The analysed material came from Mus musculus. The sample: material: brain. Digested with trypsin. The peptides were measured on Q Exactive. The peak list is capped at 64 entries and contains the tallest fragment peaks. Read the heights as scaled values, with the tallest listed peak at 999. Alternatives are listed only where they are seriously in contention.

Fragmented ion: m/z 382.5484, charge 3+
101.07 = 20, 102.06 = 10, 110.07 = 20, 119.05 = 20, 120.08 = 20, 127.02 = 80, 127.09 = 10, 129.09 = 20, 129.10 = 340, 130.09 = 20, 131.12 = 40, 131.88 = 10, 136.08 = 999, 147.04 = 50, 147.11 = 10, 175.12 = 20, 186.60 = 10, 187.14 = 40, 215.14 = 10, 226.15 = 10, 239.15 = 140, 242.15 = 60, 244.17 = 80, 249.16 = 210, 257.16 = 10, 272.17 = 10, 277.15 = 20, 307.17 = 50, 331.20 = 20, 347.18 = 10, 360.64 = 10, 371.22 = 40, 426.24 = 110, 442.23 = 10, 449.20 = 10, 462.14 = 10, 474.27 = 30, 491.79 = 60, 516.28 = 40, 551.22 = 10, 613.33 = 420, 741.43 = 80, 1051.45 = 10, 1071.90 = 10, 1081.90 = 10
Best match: YLQKPGQSPK - 99%
Modified residues: none
Elemental formula: C52H84N14O15
Calculated monoisotopic mass: 1144.6241 Da
Mass error: -0.6 ppm
Intensity explained: 81%
Bond coverage: 8 of 9
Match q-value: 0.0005
Termini: one end was not made by the enzyme
Residues the ladder does not order: G6-Q7
Ions assigned: immonium Q 101.07; y1-H2O 129.10; y1-NH3 130.09; immonium Y 136.08; y1 147.11; y2-H2O 226.15; int. LQ 242.15; y2 244.17; a2 249.16; int. QK 257.16; b2 277.15; y6++ 307.17; y3 331.20; y7++ 371.22; y8-H2O++ 426.24; y4-NH3 442.23; y9++ 491.79; y5 516.28; y6 613.33; y7 741.43